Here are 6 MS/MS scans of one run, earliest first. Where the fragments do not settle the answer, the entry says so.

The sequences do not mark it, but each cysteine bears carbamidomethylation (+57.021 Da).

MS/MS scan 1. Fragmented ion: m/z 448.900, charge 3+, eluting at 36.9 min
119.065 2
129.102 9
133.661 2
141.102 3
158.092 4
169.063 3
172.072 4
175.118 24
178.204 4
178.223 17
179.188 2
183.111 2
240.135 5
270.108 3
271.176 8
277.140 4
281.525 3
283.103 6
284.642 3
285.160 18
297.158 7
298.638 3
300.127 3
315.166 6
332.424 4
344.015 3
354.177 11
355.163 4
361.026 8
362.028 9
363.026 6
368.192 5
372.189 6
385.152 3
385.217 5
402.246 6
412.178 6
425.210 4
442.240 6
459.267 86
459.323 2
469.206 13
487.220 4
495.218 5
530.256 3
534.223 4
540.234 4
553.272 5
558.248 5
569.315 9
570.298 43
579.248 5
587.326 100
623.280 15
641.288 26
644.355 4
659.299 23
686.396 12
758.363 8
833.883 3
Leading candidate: EK[GG]DTAVQGNIR
ID confidence: high
Ion assignments:
158.092	y1-NH3
172.072	internal GN
175.118	y1
271.176	y2-NH3
300.127	internal QGN
354.177	b2-H2O
355.163	b2-NH3
372.189	b2
385.217	y3-NH3
402.246	y3
442.240	y4-NH3
459.267	y4
469.206	b3-H2O
487.220	b3
530.256	internal K[GG]DTA
570.298	y5-NH3
587.326	y5
641.288	b5-H2O
659.299	b5
686.396	y6
758.363	b6

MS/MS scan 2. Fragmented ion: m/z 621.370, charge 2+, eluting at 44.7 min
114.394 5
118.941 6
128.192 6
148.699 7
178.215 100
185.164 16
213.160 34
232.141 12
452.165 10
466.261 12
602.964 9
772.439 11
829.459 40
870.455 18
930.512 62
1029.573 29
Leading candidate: VLVTGAGK[GG]GIGR
ID confidence: fairly high
Ion assignments:
185.164	a2
213.160	b2
232.141	y2
772.439	y7
829.459	y8
930.512	y9
1029.573	y10

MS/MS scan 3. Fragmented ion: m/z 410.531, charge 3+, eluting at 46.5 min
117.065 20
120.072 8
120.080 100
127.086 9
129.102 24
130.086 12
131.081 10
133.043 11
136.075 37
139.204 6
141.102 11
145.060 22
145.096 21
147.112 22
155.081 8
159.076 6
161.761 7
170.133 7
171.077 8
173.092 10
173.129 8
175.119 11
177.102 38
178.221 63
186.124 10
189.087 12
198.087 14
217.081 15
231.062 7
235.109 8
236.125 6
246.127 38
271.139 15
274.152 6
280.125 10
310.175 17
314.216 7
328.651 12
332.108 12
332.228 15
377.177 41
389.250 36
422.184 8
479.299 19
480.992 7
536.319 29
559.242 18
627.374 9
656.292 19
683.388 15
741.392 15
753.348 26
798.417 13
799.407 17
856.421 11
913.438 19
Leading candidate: GSATDDFFK[GG]K
ID confidence: high
Ion assignments:
117.065	a2
120.080	immonium F
129.102	y1-H2O
130.086	y1-NH3
145.060	b2
147.112	y1
198.087	b3-H2O
332.108	internal TDD
389.250	y2
536.319	y3
683.388	y4
798.417	y5
913.438	y6
Probable co-eluting peptide: GFCLPPHCSR [z=3] - y1 175.119, y3 422.184, y4 559.242, y5 656.292, y6 753.348

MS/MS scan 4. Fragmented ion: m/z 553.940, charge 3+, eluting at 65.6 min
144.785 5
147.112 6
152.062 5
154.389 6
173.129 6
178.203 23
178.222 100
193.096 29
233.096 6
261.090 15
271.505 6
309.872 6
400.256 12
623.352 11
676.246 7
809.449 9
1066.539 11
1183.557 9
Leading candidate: GYMEIEQSVK[GG]SFK
ID confidence: fairly high
Ion assignments:
147.112	y1
193.096	a2
623.352	y4
809.449	y6
1066.539	y8

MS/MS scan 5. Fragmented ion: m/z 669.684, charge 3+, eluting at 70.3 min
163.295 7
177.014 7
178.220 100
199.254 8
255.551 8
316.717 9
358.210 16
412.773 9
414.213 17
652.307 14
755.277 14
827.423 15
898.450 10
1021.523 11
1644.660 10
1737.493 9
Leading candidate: K[GG]FMQTFVLAPEGSVPNK
ID confidence: low
Ion assignments:
358.210	y3
414.213	y8^2
827.423	y8
898.450	y9

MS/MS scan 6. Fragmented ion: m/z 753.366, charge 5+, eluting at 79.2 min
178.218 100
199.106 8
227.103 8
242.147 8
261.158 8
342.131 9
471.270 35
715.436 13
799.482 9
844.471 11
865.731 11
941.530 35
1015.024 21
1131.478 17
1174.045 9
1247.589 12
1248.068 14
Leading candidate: AVAGKEEEDSDPEK[GG]ALRNEYFEAEPEDLVAGIK
ID confidence: low
Ion assignments:
242.147	b3
342.131	internal DPE
471.270	y9^2
715.436	y7
844.471	y8
941.530	y9
1131.478	b11

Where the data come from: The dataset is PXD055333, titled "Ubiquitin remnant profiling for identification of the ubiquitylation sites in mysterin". Derived from Homo sapiens. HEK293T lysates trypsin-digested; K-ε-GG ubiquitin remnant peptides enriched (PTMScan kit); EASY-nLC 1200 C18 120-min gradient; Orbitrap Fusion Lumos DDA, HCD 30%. Conditions of this sample: strain: HEK293T; material: cells; genotype: mysterin RING finger and RZ finger mutant (H4014N/H4509A) overexpression; extract: K-ε-GG ubiquitin remnant peptide enrichment. Digestion: trypsin. Precursors were fragmented using HCD; instrument: Orbitrap Fusion Lumos.